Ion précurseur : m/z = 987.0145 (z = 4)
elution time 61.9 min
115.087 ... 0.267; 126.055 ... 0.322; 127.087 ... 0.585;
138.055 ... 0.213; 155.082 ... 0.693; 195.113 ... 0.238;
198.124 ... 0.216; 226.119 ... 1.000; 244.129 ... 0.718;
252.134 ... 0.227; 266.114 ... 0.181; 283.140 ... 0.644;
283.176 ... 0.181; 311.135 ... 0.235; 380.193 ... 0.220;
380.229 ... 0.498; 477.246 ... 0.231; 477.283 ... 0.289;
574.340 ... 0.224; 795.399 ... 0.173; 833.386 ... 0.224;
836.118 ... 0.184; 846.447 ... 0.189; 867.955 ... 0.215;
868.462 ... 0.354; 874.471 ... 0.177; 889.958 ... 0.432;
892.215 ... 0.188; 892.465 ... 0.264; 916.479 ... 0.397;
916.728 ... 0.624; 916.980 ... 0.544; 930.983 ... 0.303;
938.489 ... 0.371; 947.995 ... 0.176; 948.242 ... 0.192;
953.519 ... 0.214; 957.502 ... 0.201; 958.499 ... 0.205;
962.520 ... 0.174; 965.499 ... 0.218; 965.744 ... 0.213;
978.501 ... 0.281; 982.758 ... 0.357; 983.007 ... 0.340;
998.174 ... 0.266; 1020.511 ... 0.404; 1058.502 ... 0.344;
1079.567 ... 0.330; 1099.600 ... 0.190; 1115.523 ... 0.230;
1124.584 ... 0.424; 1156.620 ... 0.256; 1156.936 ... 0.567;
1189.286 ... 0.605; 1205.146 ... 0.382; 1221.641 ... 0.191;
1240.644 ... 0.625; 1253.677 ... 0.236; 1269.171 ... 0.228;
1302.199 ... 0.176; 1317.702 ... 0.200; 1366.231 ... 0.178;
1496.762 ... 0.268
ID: PQGPPPPPGKPQGPPQQGGNRPQGPPPPGKPQGPPPQGDK
Chance of being right: 90%
Modified residues: none; Error: +2.4 ppm; Bonds covered: 10 of 39; Protein: Basic salivary proline-rich protein 1 (PRB1, P04280); Location: 230-269; Order not fixed by the main ion series: P1-Q2, P7-K10, P11-R21, Q23-K30, P31-Q32, G33-K40
Assignments: 127.087 (internal GP-CO), 155.082 (internal GP), 195.113 (internal PP), 198.124 (a2), 226.119 (b2), 244.129 (y2-H2O), 252.134 (internal GPP), 266.114 (b3-NH3), 283.140 (b3), 283.176 (internal PGK), 380.193 (b4), 380.229 (internal PPGK), 477.246 (b5), 477.283 (internal PPPGK), 795.399 (y8), 889.958 (y18^2+), 916.479 (y37^4+), 916.728 (y37^4+ 13C), 916.980 (y37^4+ 13C2), 938.489 (y19^2+), 953.519 (b10), 982.758 (precursor-NH3^4+), 983.007 (precursor-NH3^4+ 13C), 998.174 (y30^3+), 1020.511 (y10), 1124.584 (y34^3+), 1156.936 (y35^3+), 1189.286 (y36^3+), 1221.641 (y37^3+), 1240.644 (y38^3+)

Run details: Sampled organism(s): Homo sapiens. Experimental condition: material: stimulated saliva; extract: LysC and trypsin digest; method: nano-LC C18 reversed phase, Q Exactive HF, top12 DDA HCD. How were the ions fragmented? By HCD.